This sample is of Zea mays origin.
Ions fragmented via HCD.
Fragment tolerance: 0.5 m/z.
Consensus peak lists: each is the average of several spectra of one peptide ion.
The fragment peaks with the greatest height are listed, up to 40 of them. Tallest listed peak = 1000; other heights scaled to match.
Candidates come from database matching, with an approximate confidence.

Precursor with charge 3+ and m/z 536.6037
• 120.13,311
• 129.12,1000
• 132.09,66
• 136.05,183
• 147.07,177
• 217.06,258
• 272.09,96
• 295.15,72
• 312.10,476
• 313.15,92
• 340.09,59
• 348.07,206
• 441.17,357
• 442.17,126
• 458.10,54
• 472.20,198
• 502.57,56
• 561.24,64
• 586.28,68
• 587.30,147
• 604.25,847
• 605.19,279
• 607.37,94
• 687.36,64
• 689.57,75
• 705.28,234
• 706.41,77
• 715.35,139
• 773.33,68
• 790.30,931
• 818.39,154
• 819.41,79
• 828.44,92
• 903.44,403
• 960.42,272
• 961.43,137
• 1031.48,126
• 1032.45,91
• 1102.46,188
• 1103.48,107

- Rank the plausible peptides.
  TKFEAAGIWYEHR
Est. probability: 95%

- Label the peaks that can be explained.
  120.13 imm(F) | 136.05 imm(Y) | 295.15 y2-NH3 | 312.10 y2 | 441.17 y3 | 442.17 y3 isotope | 472.20 y7-NH3++ or y7-H2O++ | 586.28 y4-H2O | 587.30 y4-NH3 | 604.25 y4 | 605.19 y4 isotope | 607.37 y10-H2O++ | 687.36 b7-H2O | 705.28 b7 | 706.41 b7 isotope | 773.33 y5-NH3 | 790.30 y5 | 818.39 b8 | 819.41 b8 isotope | 903.44 y6 | 960.42 y7 | 961.43 y7 isotope | 1031.48 y8 | 1032.45 y8 isotope | 1102.46 y9 | 1103.48 y9 isotope

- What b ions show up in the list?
  b7 and b8.

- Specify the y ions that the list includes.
  y2, y3, y4, y5, y6, y7, y8 and y9.